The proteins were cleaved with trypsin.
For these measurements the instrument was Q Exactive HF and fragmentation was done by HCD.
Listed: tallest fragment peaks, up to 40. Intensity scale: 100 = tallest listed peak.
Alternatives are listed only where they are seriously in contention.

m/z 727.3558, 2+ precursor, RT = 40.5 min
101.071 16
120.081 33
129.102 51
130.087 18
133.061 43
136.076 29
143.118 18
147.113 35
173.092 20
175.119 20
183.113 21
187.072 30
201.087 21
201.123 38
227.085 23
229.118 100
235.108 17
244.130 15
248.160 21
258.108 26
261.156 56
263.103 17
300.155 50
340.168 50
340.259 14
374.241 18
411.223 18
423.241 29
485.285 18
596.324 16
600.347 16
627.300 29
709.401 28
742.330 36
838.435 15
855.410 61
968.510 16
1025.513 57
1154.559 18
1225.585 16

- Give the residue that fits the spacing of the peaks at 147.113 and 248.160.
  Delta = 101.047; match: threonine (T) (residue mass 101.048).

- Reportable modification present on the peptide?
  No, none.

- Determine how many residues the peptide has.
  A total of 13 residues.

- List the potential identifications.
  * LDAEGILDTDYTK | 0.99

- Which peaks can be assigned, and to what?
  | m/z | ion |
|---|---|
| 129.102 | y_1-18 |
| 130.087 | y_1-17 |
| 136.076 | immonium Y |
| 147.113 | y_1 |
| 173.092 | int. AE-28 |
| 187.072 | int. DA |
| 201.087 | int. AE |
| 201.123 | a_2 |
| 229.118 | b_2 |
| 248.160 | y_2 |
| 258.108 | int. AEG |
| 300.155 | b_3 |
| 411.223 | y_3 |
| 627.300 | y_5 |
| 742.330 | y_6 |
| 855.410 | y_7 |
| 1025.513 | y_9 |
| 1154.559 | y_10 |
| 1225.585 | y_11 |

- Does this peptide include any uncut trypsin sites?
  Zero missed sites.